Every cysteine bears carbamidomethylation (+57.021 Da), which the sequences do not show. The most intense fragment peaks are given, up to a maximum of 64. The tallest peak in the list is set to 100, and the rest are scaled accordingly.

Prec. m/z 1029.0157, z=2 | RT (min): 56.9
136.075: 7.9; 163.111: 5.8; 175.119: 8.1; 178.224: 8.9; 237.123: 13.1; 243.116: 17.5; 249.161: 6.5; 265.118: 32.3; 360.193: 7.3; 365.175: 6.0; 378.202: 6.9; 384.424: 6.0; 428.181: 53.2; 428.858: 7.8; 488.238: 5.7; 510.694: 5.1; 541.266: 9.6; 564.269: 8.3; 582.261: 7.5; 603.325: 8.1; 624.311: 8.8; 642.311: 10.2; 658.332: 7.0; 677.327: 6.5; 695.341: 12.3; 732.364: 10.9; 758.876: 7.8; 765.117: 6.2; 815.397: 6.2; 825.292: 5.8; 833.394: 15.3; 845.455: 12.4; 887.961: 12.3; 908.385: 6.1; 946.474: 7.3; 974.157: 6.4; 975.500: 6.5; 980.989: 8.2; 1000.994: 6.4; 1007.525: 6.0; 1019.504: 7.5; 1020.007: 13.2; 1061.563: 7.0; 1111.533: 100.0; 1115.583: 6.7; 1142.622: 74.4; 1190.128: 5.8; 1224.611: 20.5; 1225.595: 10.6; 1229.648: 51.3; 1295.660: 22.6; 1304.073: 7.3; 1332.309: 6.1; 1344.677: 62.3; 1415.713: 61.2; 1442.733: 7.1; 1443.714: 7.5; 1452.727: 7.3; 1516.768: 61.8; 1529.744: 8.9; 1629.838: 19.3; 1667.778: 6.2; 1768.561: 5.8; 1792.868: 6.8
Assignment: TYYLTADSPSLLEEWIR
Reliability: 99%
Mods: none | Chemical formula: C95H141N21O30
Ions assigned: y1+ (175.12), y4+ (603.33), y5+ (732.36), y6+ (845.46), y9+ (1142.62), y10+ (1229.65), y11+ (1344.68), y12+ (1415.71), y13+ (1516.77), y13++ (758.88), y14+ (1629.84), b2+ (265.12), b3+ (428.18), b4+ (541.27), b5+ (642.31), y15-H2O++ (887.96), b5-H2O+ (624.31), b6-H2O+ (695.34), a2+ (237.12), precursor-H2O++ (1020.01), int(YLT-H2O) (360.19), int(YLT) (378.20), immonium Y (136.08)

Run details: Recorded for this sample: run type: standard. Tandem mass spectra were obtained by HCD. Source: synthetic peptides.